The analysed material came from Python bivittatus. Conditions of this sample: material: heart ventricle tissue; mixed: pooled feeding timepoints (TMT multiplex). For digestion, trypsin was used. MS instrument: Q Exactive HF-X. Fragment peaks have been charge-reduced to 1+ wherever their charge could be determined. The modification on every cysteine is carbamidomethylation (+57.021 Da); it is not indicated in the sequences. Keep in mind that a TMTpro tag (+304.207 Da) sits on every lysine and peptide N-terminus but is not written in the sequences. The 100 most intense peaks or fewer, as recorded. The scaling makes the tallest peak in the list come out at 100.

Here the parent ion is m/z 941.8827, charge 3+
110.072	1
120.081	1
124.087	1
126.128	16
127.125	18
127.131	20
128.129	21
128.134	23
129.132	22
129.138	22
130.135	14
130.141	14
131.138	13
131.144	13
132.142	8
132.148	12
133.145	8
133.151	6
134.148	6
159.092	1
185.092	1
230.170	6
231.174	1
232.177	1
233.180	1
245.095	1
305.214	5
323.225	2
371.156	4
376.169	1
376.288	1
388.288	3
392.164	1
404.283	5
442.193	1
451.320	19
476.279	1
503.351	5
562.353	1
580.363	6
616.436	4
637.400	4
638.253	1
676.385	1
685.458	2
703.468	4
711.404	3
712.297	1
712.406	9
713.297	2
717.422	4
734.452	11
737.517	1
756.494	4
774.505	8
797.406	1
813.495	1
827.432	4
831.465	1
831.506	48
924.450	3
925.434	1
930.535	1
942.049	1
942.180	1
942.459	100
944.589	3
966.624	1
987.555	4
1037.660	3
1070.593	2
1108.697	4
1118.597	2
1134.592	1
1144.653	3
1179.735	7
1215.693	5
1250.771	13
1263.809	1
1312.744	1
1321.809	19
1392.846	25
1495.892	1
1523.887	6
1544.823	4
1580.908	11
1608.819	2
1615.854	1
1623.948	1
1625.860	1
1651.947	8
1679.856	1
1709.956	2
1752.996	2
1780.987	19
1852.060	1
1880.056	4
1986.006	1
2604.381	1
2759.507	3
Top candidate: KTQAAAAAAMGAEVLPPWK
Estimated confidence: very strong, 99%
Modified residues: only the fixed ones; Molecular formula: C110[13C]21H214N26[15N]6O33S; Error: -1.3 ppm; Intensity explained: 66%; Cleavages seen: 17 of 18; Precursor neutral mass: 2822.626 Da; Order taken from the database: T2-Q3
Fragment assignments: 126.13 reporter ion, 127.13 reporter ion, 127.13 reporter ion, 128.13 reporter ion, 128.13 reporter ion, 129.13 reporter ion, 129.14 reporter ion, 130.14 reporter ion, 130.14 reporter ion, 131.14 reporter ion, 131.14 reporter ion, 132.14 reporter ion, 132.15 reporter ion, 133.15 reporter ion, 133.15 reporter ion, 134.15 reporter ion, 159.09 imm. W, 305.21 cleaved tag, 451.32 y1, 637.40 y2, 717.42 y3-NH3, 734.45 y3, 737.52 b1, 813.50 y4-H2O, 831.51 y4, 944.59 y5, 966.62 b3, 1037.66 b4, 1108.70 b5, 1179.74 b6, 1250.77 b7, 1321.81 b8, 1392.85 b9, 1495.89 a10, 1523.89 b10, 1580.91 b11, 1623.95 a12, 1651.95 b12, 1753.00 a13, 1780.99 b13, 1852.06 a14, 1880.06 b14